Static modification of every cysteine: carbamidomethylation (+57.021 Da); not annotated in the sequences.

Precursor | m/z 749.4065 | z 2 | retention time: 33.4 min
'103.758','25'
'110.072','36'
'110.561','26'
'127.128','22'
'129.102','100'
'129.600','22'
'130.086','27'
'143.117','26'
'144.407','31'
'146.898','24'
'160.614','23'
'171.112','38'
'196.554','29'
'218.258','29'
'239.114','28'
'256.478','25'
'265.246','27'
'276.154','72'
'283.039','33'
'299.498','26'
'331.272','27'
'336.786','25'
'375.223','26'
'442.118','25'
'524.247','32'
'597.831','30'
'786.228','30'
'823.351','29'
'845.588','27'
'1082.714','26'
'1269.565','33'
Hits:
1) AVTHDFKPNIVKE, probability 90%
Share of listed intensity explained: 23%
Backbone bonds with an ion: 4 of 12
Protein match: Beta-ureidopropionase (UPB1, A0A671XIF1)
Species: Sparus aurata
Residues whose order the peaks leave open: A1-V2, T3-D5, F6-I10, K12-E13
Fragment assignments: {"276.154": "y2", "171.112": "b2", "110.072": "H immonium", "524.247": "b5", "143.117": "a2", "375.223": "y3"}

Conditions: The sample comes from Sparus aurata. Sample details: material: liver; trial: hypoxia; time: 48 h. Proteolysis: trypsin. Spectra were acquired on Q Exactive.